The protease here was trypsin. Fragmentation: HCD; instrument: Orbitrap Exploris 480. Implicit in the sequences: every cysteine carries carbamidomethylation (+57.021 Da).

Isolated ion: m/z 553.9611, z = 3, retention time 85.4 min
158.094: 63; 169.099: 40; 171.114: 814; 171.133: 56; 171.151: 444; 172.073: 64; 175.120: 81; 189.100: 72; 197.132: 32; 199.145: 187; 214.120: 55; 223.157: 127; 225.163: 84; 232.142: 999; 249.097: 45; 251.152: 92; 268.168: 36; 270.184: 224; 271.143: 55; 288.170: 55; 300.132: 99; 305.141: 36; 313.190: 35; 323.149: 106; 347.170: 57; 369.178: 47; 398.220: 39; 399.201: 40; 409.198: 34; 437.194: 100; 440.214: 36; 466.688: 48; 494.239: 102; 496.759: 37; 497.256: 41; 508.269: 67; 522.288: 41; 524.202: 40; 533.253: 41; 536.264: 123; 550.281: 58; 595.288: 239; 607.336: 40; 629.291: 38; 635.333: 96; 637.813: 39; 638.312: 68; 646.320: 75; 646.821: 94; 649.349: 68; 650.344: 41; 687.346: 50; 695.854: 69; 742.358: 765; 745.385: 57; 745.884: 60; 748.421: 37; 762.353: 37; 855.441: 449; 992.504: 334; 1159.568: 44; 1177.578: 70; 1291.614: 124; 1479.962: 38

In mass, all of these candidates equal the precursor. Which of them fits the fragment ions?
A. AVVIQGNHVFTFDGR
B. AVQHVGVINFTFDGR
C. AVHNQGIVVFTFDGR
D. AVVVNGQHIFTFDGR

Answer: D, AVVVNGQHIFTFDGR.

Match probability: 0.99
Peak annotations: y1 +R (175.120), y2 +G (232.142), y3 +D (347.170), y4 +F (494.239), y5 +T (595.288), y6 +F (742.358), y7 +I (855.441), y8 +H (992.504), y8²⁺ (496.759), y10 +GQ (1177.578), y11²⁺ +N (646.320), y12²⁺ +V (695.854), y13²⁺ +V (745.385), b2 +AV (171.114), b3 +V (270.184), y1-NH3 (158.094), y10-H2O (1159.568), y12-NH3²⁺ (687.346), VV-CO internal (171.151), NG internal (172.073), VV internal (199.145), VN internal (214.120), HI-CO internal (223.157), HI internal (251.152), VNG internal (271.143), NGQ internal (300.132), VVN internal (313.190), GQH internal (323.149), HIF internal (398.220), VNGQ internal (399.201), NGQH internal (437.194), y8²⁺+i (497.256), y11²⁺+i (646.821), y13²⁺+i (745.884)